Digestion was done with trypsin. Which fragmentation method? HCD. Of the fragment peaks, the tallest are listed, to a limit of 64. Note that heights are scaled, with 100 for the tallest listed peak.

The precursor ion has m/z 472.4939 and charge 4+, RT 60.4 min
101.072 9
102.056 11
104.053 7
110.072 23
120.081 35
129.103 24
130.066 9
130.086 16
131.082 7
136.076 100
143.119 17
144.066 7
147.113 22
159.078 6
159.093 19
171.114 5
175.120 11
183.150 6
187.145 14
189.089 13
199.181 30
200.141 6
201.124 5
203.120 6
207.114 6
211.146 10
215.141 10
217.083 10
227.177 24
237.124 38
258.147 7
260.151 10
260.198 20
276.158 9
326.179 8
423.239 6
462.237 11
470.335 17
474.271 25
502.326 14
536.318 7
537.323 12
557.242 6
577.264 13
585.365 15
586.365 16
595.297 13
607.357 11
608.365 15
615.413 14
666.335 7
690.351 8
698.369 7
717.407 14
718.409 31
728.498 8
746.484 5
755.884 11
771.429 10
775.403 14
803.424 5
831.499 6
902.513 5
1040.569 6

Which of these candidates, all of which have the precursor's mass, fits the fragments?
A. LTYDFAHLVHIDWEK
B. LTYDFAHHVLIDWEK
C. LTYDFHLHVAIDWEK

Answer: B
b and y ions matched: 6 for A, 8 for B and 6 for C.

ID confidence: 99%
Matched peaks: 147.11 y1 +K; 276.16 y2 +E; 462.24 y3 +W; 577.26 y4 +D; 690.35 y5 +I; 803.42 y6 +L; 902.51 y7 +V; 215.14 b2 +LT; 129.10 y1-H2O; 130.09 y1-NH3; 258.15 y2-H2O; 130.07 y2-NH3++; 187.15 a2; 102.06 immonium E; 110.07 immonium H; 120.08 immonium F; 136.08 immonium Y; 159.09 immonium W